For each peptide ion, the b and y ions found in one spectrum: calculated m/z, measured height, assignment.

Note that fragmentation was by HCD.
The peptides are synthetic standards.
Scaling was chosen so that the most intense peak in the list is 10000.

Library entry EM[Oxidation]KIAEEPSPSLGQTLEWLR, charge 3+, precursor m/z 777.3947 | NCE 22
175.119 : 2172 (y1)
277.085 : 482 (b2)
288.203 : 1333 (y2)
474.282 : 2130 (y3)
516.239 : 1110 (b9²⁺)
603.325 : 2720 (y4)
608.282 : 1232 (b11²⁺)
650.356 : 10000 (y11²⁺)
664.824 : 1733 (b12²⁺)
693.334 : 592 (b13²⁺)
716.409 : 2261 (y5)
718.344 : 854 (b6)
742.399 : 2971 (y13²⁺)
807.888 : 1616 (b15²⁺)
817.457 : 2729 (y6)
847.387 : 2566 (b7)
945.515 : 1914 (y7)
1002.537 : 5859 (y8)
1031.471 : 2615 (b9)
1115.621 : 869 (y9)
1299.706 : 1708 (y11)

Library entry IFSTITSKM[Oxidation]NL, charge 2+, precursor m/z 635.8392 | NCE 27
132.102 : 262 (y1)
246.145 : 740 (y2)
261.160 : 6533 (b2)
348.192 : 1453 (b3)
393.180 : 818 (y3)
411.723 : 143 (y7²⁺)
449.239 : 1265 (b4)
462.247 : 113 (y8²⁺)
505.763 : 259 (y9²⁺)
513.270 : 287 (b9²⁺)
521.275 : 1228 (y4)
562.324 : 632 (b5)
570.292 : 1146 (b10²⁺)
579.297 : 466 (y10²⁺)
608.307 : 2742 (y5)
663.371 : 385 (b6)
709.355 : 8716 (y6)
822.439 : 3259 (y7)
878.498 : 406 (b8)
923.487 : 2426 (y8)
1010.519 : 10000 (y9)
1025.534 : 660 (b9)
1139.577 : 454 (b10)
1157.587 : 1481 (y10)

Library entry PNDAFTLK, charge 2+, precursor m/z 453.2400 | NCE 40
147.113 : 10000 (y1)
212.103 : 2109 (b2)
260.197 : 2018 (y2)
327.130 : 1876 (b3)
361.245 : 1978 (y3)
398.167 : 1410 (b4)
508.313 : 833 (y4)
545.235 : 323 (b5)
579.350 : 865 (y5)
694.377 : 1124 (y6)
808.420 : 918 (y7)

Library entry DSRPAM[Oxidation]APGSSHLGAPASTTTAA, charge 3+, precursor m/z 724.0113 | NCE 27
161.092 : 2554 (y2)
262.140 : 1164 (y3)
337.650 : 535 (b6²⁺)
359.167 : 334 (b3)
363.187 : 369 (y4)
373.169 : 936 (b7²⁺)
605.767 : 1333 (b12²⁺)
622.304 : 216 (y7)
662.309 : 1582 (b13²⁺)
674.293 : 439 (b6)
690.820 : 1281 (b14²⁺)
713.352 : 208 (y16²⁺)
719.357 : 294 (y8)
726.338 : 10000 (b15²⁺)
745.330 : 1069 (b7)
774.865 : 239 (b16²⁺)
810.383 : 7568 (b17²⁺)
853.899 : 6011 (b18²⁺)
904.423 : 2085 (b19²⁺)
954.947 : 1299 (b20²⁺)
1005.471 : 1143 (b21²⁺)
1323.611 : 240 (b13)

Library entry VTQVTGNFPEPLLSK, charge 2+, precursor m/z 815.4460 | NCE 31
147.113 : 1537 (y1)
201.123 : 2487 (b2)
234.145 : 3616 (y2)
329.182 : 5181 (b3)
347.229 : 2180 (y3)
529.298 : 844 (b5)
557.366 : 9214 (y5)
783.461 : 9927 (y7)
930.529 : 2805 (y8)
1044.572 : 1262 (y9)
1101.594 : 5669 (y10)
1202.642 : 10000 (y11)
1301.710 : 3237 (y12)

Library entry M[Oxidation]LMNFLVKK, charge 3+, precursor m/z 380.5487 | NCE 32
147.113 : 6704 (y1)
187.642 : 281 (y3²⁺)
244.184 : 520 (y4²⁺)
261.127 : 2291 (b2)
275.208 : 10000 (y2)
317.718 : 365 (y5²⁺)
374.276 : 7217 (y3)
392.167 : 1483 (b3)
440.260 : 652 (y7²⁺)
487.360 : 3069 (y4)
506.210 : 781 (b4)
634.429 : 1089 (y5)
653.279 : 492 (b5)
879.512 : 499 (y7)